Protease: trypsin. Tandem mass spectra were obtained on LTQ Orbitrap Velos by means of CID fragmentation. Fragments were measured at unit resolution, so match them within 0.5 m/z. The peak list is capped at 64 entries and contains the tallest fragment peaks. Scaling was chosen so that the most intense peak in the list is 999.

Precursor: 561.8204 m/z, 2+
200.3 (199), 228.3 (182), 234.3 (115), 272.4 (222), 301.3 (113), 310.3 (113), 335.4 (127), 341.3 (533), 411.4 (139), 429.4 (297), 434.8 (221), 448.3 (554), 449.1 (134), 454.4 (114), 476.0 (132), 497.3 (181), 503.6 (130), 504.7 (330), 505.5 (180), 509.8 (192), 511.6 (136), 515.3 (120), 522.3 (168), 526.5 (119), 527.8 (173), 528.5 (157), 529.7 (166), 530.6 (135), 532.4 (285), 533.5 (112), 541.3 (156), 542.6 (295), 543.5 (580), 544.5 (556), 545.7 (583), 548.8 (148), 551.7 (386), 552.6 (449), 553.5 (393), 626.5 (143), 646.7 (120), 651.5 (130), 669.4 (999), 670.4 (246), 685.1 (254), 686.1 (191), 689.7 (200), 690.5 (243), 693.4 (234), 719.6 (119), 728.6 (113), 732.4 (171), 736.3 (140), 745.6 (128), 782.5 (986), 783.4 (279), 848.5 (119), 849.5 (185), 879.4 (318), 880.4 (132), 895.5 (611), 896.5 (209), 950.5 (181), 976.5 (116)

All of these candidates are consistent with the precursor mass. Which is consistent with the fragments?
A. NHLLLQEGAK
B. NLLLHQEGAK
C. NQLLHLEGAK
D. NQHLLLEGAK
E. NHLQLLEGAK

B - NLLLHQEGAK. Matches among the b and y ions: 5 for A, 13 for B, 5 for C, 5 for D and 4 for E.

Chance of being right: 99%
Matched peaks: 228.3: b2+, 335.4: y6++, 341.3: b3+, 448.3: y8++, 454.4: b4+, 504.7: y9++, 515.3: y5-NH3+, 532.4: y5+, 533.5: y5+ M+1, 552.6: precursor-H2O++, 669.4: y6+, 670.4: y6+ M+1, 719.6: b6+, 782.5: y7+, 783.4: y7+ M+1, 848.5: b7+, 895.5: y8+, 896.5: y8+ M+1, 976.5: b9+